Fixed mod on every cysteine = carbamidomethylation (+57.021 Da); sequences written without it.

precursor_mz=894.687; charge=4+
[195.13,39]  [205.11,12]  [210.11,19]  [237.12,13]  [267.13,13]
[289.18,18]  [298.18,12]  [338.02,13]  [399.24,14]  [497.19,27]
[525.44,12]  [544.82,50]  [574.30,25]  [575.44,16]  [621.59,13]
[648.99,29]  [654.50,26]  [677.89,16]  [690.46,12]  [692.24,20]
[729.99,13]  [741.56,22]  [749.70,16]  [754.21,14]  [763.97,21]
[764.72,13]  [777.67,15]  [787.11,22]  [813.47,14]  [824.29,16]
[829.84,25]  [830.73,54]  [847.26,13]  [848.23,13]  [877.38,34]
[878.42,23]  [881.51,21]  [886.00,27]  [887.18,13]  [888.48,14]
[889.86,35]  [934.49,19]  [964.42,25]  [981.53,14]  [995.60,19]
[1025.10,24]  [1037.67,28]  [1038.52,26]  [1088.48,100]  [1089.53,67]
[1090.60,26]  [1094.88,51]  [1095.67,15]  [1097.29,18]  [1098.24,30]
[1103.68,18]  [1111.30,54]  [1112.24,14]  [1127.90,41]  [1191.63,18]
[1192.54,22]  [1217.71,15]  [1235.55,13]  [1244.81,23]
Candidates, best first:
1. GHVGQDRVDFGQTEPHTVLFHEPGSSSVWVGGR picked at isotope +1	probable
Modified residues: none
Chemical formula: C157H232N48O49
Calculated monoisotopic mass: 3573.7138 Da
Explained intensity: 41%
Bonds covered: 14 of 32
Protein: Semaphorin-7A (SEMA7A, O75326)
Taxon: Homo sapiens
Neutral mass: 3574.719 Da (M+1 peak)
Matched peaks: 1088.48 [y11] | 1111.30 [b20^2+] | 1094.88 [y30^3+] | 544.82 [y11^2+] | 1127.90 [y31^3+] | 195.13 [b2] | 889.86 [prec-H2O^4+] | 648.99 [b12^2+] | 1037.67 [b19^2+] | 964.42 [b9] | 574.30 [y5] | 1025.10 [y19^2+] | 763.97 [b14^2+] | 934.49 [y9] | 289.18 [y3] | 677.89 [y13^2+ or y19-H2O^3+] | 1217.71 [y12] | 847.26 [y8] | 621.59 [b17^3+]

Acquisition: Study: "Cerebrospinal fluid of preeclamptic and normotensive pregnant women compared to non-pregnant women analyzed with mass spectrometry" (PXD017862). The sample analysed here came from Homo sapiens. Proteolytic enzyme: trypsin. Recorded with HCD fragmentation (instrument: Orbitrap Fusion Lumos). Fragments were measured at unit resolution, so match them within 0.5 m/z.